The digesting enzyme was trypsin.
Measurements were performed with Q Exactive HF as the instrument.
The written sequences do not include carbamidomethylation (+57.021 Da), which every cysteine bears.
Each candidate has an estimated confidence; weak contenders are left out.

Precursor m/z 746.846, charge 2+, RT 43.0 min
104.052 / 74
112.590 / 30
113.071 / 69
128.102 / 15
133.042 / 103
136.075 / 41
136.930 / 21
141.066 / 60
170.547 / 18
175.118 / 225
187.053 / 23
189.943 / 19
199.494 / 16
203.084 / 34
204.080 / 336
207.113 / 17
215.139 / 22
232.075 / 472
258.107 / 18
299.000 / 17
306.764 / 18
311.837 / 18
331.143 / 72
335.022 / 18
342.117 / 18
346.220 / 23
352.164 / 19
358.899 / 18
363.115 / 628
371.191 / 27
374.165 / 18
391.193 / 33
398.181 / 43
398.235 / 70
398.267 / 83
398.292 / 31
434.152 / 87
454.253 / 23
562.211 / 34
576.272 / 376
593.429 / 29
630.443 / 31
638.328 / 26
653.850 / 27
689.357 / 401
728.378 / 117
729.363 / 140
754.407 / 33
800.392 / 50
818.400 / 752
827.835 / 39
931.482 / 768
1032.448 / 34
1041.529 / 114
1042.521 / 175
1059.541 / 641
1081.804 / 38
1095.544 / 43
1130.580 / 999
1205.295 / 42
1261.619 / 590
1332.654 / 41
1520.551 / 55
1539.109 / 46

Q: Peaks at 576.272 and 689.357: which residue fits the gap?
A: The match is leucine or isoleucine (L/I): gap 113.085, residue mass 113.084.

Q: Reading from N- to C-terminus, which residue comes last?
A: Arginine [R].

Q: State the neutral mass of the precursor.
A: The calculation (m/z − 1.00728) × 2 returns 1491.677 Da.

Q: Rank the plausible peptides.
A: CAMAQIEIGQSER
Posterior probability: 99%
Lower-ranked matches: n/a

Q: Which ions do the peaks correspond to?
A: y(10) (1130.580), y(8) (931.482), y(7) (818.400), y(9) (1059.541), b(3) (363.115), y(11) (1261.619), b(2) (232.075), y(6) (689.357), y(5) (576.272), a(2) (204.080), y(1) (175.118), y(9)-NH3 (1042.521), y(9)-H2O (1041.529), a(1) (133.042), b(4) (434.152), imm M (104.052), int(MAQ) (331.143), y(7)-H2O (800.392), y(12) (1332.654), b(5) (562.211), int(AM) (203.084), y(3) (391.193), int(QIE) (371.191), y(3)-NH3 (374.165)

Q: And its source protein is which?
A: Sh3 domain grb2-like protein B1 (Endophilin B1) (G4V6X1), residues 118 to 130; number of other genes with the same peptide: 1.

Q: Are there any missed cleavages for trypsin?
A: The peptide contains none.

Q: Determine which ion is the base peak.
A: The peak at m/z 1130.580 is assigned to y(10), which represents the last 10 residues (AQIEIGQSER), charge 1+.

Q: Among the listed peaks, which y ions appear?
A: y1, y3, y5, y6, y7, y8, y9, y10, y11 and y12.